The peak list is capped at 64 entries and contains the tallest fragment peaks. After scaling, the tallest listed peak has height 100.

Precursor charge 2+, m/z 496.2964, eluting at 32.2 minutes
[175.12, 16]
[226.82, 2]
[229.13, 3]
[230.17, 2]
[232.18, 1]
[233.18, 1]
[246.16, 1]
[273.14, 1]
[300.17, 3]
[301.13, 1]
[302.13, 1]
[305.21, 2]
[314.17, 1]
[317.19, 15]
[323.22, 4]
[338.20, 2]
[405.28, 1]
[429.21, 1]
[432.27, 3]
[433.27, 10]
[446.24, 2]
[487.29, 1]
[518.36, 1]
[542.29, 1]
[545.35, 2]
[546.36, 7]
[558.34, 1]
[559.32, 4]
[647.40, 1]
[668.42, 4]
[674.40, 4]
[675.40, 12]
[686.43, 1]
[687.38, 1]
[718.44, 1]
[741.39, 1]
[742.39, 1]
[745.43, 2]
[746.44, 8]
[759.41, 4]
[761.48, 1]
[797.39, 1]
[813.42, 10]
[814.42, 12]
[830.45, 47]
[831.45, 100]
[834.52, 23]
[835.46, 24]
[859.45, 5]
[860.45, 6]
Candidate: [TMTpro]-AGLEAAR - 0.95
Modifications: a TMTpro tag on the N-terminus
Formula: C36[13C]7H75N11[15N]2O13
Mass error: -0.0 ppm
Intensity explained: 25%
Peaks accounted for: {"y1": 175.12, "y2-NH3": 229.13, "y2": 246.16, "y3-NH3": 300.17, "cleaved tag": 305.21, "int. LEA": 314.17, "y3": 317.19, "a2": 405.28, "y4-NH3": 429.21, "b2": 433.27, "y4": 446.24, "precursor-H2O(2+)": 487.29, "a3": 518.36, "y5-NH3": 542.29, "b3": 546.36, "y5": 559.32, "a4": 647.40, "b4": 675.40, "a5": 718.44, "b5": 746.44}

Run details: The proteins underwent trypsin digestion. The instrument in this experiment was Orbitrap Fusion Lumos.